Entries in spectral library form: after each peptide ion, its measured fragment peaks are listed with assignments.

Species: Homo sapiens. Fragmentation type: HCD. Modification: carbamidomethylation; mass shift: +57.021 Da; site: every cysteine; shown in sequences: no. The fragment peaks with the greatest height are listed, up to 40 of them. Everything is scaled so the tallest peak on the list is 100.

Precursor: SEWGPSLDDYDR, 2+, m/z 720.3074
	130.065 , 9
	132.081 , 4
	136.075 , 4 immonium Y
	154.050 , 3
	159.092 , 91 immonium W
	170.060 , 6
	175.119 , 19 y1
	185.092 , 4 internal PS
	185.164 , 4
	187.086 , 5
	189.087 , 17 a2
	217.082 , 21 b2
	227.081 , 8
	244.108 , 9 internal WG
	256.092 , 3
	272.172 , 5
	288.134 , 4
	350.982 , 5
	403.161 , 6 b3
	411.165 , 4
	425.145 , 3
	453.209 , 17 y3
	460.181 , 28 b4
	490.719 , 43 y8^2
	519.228 , 7 y9^2
	555.772 , 24
	568.235 , 21 y4
	594.748 , 4
	603.759 , 6 y10-NH3^2
	612.268 , 10 y10^2
	683.262 , 30 y5
	695.325 , 10
	796.347 , 18 y6
	883.380 , 18 y7
	962.422 , 4 y8-H2O
	980.430 , 75 y8
	1019.443 , 4 y9-H2O
	1037.453 , 100 y9
	1223.528 , 16 y10
	1227.581 , 3
Estimated confidence: almost certain, 99%